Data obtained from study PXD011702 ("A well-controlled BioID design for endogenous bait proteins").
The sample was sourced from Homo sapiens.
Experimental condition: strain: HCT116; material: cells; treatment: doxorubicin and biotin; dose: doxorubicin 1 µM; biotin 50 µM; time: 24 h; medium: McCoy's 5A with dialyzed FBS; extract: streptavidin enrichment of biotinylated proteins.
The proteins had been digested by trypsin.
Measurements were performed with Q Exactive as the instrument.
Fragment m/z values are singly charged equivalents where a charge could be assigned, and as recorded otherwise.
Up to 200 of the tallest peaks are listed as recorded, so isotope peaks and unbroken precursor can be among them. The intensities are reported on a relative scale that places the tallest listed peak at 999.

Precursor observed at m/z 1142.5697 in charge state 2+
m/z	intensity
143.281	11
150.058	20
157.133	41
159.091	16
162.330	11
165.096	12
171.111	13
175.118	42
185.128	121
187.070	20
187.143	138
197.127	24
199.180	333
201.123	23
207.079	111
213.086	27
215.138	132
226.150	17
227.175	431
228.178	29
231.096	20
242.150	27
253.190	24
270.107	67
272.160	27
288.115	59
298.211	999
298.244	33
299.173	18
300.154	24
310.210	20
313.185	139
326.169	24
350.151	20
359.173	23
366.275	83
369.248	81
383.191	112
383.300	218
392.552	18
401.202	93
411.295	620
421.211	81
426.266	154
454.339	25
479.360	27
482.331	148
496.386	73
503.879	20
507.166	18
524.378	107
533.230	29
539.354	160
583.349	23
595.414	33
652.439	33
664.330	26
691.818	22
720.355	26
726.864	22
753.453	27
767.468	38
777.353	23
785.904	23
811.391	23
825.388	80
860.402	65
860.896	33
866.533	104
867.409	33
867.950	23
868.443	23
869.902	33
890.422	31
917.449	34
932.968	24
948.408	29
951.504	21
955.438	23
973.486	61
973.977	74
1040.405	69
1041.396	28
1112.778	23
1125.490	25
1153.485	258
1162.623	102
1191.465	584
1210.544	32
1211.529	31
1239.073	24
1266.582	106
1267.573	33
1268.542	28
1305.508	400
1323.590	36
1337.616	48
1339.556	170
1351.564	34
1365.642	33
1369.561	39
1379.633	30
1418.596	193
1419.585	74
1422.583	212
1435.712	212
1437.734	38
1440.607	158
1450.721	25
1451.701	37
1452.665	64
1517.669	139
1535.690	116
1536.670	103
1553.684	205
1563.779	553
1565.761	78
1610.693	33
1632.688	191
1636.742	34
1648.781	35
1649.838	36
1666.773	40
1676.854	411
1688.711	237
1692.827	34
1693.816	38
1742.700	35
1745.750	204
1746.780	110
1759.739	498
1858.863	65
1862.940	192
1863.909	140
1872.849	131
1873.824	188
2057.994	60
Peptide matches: {"ALQLILDVLNPETSEDENDR": 0.99}
Modified residues: none
Error: +0.8 ppm
Matched intensity: 22%
Bonds covered: 11 of 19
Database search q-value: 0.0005
Residues the ladder does not order: A1-L2, P11-D16, E17-D19
Identified fragments: 1191.465 is y10; 1305.508 is y11; 1745.750 is y15; 1418.596 is y12; 1862.940 is b17-H2O; 1632.688 is y14; 539.354 is b5; 426.266 is b4; 1863.909 is b17-NH3; 313.185 is b3; 1517.669 is y13; 185.128 is b2; 866.533 is b8; 1858.863 is y16; 175.118 is y1; 157.133 is a2; 767.468 is b7; 652.439 is b6; 533.230 is y4